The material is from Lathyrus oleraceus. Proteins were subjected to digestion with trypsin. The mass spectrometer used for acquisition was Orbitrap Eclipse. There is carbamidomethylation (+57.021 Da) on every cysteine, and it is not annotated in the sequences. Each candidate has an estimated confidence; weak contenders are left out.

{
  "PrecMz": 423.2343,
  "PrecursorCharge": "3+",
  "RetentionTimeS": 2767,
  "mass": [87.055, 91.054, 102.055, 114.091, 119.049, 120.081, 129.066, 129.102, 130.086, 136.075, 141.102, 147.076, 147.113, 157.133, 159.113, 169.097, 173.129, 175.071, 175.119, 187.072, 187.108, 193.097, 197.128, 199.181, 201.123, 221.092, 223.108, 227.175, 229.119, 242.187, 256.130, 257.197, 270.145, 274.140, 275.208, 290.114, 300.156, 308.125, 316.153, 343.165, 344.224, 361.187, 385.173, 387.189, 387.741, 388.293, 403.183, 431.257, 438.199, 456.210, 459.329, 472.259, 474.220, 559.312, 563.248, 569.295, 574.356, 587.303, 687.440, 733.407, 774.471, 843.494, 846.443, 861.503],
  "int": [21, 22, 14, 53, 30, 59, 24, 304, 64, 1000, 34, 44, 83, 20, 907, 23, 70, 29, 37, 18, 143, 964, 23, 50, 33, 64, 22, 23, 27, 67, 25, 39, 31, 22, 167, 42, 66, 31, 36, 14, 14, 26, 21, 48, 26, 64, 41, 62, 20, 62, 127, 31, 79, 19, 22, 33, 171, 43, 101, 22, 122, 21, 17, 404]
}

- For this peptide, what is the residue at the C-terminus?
  Residue: lysine (K).

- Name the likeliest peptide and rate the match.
  GYSVSSLDALKK (confidence 99%)

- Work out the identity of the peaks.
  y1+ = 147.11; y2+ = 275.21; y3+ = 388.29; y4+ = 459.33; y5+ = 574.36; y6+ = 687.44; y6++ = 344.22; y7+ = 774.47; y7++ = 387.74; y8+ = 861.50; y8++ = 431.26; b2+ = 221.09; b3+ = 308.13; y1-H2O+ = 129.10; y1-NH3+ = 130.09; y2-H2O+ = 257.20; y8-H2O+ = 843.49; b3-H2O+ = 290.11; b6-H2O+ = 563.25; a2+ = 193.10; internal-SS-CO = 147.08; internal-SV-CO = 159.11; internal-SV-H2O = 169.10; internal-SL-CO = 173.13; internal-SS = 175.07; internal-DA = 187.07; internal-SV = 187.11; internal-SL = 201.12; internal-LD = 229.12; internal-LK = 242.19; internal-SVS-H2O = 256.13; internal-SVS = 274.14; internal-LDA = 300.16; internal-SLD = 316.15; internal-SLDA = 387.19; internal-SSLD = 403.18; Imm-Y = 136.08

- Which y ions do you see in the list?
  y1, y2, y3, y4, y5, y6, y7 and y8.

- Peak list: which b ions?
  b2 and b3.

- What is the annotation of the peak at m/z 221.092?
  The ion observed at m/z 221.092 is b2+. It represents the first 2 residues (GY), charge 1+.